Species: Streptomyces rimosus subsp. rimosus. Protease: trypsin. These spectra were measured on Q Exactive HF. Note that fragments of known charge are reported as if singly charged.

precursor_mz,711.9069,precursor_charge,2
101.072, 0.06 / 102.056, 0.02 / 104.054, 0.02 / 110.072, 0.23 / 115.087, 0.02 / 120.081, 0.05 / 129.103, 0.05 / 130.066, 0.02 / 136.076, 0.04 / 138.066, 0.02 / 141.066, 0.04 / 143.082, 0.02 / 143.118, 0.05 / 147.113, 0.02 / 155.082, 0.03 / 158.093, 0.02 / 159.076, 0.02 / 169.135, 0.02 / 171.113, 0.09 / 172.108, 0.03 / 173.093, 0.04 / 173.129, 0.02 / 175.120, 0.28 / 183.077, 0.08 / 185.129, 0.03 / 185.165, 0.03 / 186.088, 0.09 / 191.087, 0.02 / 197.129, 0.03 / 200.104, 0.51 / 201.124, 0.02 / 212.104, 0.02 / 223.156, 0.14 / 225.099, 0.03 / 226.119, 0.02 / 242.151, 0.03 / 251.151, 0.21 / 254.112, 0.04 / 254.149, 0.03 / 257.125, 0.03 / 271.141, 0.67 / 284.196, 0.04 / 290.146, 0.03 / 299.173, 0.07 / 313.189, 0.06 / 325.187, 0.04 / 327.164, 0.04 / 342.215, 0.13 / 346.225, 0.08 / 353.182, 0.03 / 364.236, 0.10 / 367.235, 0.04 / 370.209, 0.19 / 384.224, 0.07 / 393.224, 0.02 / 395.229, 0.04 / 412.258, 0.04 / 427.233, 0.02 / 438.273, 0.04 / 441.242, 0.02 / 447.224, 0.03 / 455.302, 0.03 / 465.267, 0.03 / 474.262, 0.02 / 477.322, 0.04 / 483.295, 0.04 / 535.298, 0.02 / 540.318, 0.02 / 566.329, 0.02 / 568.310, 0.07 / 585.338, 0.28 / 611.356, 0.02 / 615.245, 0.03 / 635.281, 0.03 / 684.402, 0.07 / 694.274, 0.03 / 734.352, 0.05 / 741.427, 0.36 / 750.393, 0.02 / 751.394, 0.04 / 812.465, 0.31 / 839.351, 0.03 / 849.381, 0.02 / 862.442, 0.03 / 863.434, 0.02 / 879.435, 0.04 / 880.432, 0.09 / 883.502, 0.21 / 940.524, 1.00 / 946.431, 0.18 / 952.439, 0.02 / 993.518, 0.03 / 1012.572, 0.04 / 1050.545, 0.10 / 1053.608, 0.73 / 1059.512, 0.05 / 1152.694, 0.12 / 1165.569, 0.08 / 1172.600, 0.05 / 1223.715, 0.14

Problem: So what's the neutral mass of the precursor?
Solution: 1421.799 Da, found by subtracting 1.00728 from the m/z and multiplying the difference by 2.

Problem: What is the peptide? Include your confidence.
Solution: {"AQAVLGAAGVPVVDR": 0.99}

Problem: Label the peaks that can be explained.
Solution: 101.072 is Q immonium; 115.087 is AA-CO internal; 143.082 is AA internal; 143.118 is AV-CO internal; 158.093 is y1-NH3; 169.135 is VP-CO internal; 171.113 is AV internal; 172.108 is a2; 175.120 is y1; 183.077 is b2-NH3; 197.129 is VP internal; 200.104 is b2; 242.151 is LGA internal; 254.112 is b3-NH3; 254.149 is GVP internal; 257.125 is GAAG internal; 271.141 is b3; 284.196 is AVL internal; 290.146 is y2; 299.173 is QAV internal; 313.189 is LGAA internal; 325.187 is AGVP internal; 342.215 is a4; 353.182 is b4-NH3; 370.209 is b4; 412.258 is QAVL internal; 455.302 is a5; 483.295 is b5; 540.318 is b6; 568.310 is y5-NH3; 585.338 is y5; 611.356 is b7; 684.402 is y6; 741.427 is y7; 812.465 is y8; 883.502 is y9; 940.524 is y10; 1053.608 is y11; 1223.715 is y13

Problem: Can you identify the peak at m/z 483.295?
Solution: m/z 483.295 represents b5, namely the first 5 residues (AQAVL), charge 1+.

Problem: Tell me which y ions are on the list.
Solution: y1, y2, y5, y6, y7, y8, y9, y10, y11 and y13.